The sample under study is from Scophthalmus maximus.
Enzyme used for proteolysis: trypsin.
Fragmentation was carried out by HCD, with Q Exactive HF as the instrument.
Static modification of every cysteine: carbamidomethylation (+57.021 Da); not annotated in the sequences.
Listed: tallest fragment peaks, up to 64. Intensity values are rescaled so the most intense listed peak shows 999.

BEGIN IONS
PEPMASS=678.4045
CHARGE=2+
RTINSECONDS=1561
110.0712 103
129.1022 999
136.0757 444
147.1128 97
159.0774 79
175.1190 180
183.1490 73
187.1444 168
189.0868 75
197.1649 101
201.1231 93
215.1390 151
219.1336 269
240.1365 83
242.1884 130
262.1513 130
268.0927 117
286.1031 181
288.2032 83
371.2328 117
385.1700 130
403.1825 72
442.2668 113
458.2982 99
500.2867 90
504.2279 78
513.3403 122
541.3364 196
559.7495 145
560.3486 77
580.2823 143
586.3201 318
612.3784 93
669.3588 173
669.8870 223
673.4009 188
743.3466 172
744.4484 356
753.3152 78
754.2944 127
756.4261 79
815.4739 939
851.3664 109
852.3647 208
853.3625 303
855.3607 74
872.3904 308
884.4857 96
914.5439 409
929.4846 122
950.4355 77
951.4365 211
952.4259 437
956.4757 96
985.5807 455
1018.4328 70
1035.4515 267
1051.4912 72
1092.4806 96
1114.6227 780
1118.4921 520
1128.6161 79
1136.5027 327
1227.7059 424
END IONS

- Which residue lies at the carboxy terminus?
  The residue is arginine (R).

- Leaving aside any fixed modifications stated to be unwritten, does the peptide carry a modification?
  No modifications to list.

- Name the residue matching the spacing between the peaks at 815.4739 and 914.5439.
  Taking the difference yields 99.0700, in agreement with valine (V), residue mass 99.0684.

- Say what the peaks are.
  175.1190 [y1 +R], 673.4009 [y6], 815.4739 [y8 +AA], 914.5439 [y9 +V], 985.5807 [y10 +A], 1114.6227 [y11 +E], 1227.7059 [y12 +L], 242.1884 [b2 +KL], 371.2328 [b3 +E], 442.2668 [b4 +A], 541.3364 [b5 +V], 612.3784 [b6 +A], 513.3403 [a5], 669.8870 [precursor-NH3++]

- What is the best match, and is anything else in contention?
  1) KLEAVAAINTAVR, probability 0.99